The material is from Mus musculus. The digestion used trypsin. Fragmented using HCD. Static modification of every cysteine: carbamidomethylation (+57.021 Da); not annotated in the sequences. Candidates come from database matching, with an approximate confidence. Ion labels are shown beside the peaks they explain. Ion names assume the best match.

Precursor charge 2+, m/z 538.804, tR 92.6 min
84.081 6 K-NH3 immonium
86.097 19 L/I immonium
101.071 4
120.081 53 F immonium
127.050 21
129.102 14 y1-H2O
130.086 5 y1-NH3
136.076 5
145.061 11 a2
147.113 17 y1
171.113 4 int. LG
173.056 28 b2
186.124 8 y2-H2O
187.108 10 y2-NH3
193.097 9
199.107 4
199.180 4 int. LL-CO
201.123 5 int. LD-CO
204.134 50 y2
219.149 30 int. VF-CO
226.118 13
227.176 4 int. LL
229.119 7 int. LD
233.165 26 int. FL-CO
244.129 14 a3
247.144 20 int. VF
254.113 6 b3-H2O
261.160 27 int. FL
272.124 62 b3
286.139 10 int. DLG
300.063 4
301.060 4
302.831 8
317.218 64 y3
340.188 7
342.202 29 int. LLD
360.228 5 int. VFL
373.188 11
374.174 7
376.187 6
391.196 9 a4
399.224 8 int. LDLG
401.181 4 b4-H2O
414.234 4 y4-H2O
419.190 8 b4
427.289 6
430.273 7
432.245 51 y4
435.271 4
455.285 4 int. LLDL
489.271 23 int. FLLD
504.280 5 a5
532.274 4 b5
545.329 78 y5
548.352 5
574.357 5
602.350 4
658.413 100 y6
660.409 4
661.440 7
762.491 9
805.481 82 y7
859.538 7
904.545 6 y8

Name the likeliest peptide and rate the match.
GDVFLLDLGK
Confidence: 0.99